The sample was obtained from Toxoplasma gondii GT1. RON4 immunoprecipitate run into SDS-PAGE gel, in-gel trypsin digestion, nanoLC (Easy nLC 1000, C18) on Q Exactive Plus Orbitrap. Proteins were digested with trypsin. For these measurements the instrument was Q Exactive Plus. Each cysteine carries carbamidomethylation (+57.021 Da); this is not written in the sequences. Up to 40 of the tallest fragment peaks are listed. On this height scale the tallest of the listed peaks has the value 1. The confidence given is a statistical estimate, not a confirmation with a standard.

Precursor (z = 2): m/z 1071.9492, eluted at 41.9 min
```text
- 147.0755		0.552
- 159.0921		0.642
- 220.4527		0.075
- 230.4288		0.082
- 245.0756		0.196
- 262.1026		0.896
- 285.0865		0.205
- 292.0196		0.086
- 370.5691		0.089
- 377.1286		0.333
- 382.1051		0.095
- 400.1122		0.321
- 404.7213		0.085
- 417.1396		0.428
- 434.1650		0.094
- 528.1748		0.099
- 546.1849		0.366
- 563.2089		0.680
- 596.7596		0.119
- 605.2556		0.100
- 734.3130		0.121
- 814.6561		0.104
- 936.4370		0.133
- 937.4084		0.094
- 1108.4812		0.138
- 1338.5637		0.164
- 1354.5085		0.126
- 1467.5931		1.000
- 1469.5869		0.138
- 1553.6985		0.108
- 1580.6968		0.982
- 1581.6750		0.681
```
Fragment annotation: {"y1 +Q": 147.08, "y2 +D": 262.10, "y3 +D": 377.13, "y4 +W": 563.21, "b8": 936.44, "b10 +GD": 1108.48, "b11²⁺ +T": 605.26, "b12 +E": 1338.56, "b13 +E": 1467.59, "b13²⁺": 734.31, "b14 +I": 1580.70, "y2-NH3": 245.08, "y4-NH3": 546.18, "int(WDD)": 417.14, "immonium W": 159.09}
First choice: LLHEGPCEGDTEEIWDDQ (confidence 99%)
Theoretical neutral mass: 2141.8848 Da | Error: -0.4 ppm | Explained intensity: 72% | Source protein: Protease inhibitor PI2 (TGGT1_208450, A0A125YJP6) | Organism: Toxoplasma gondii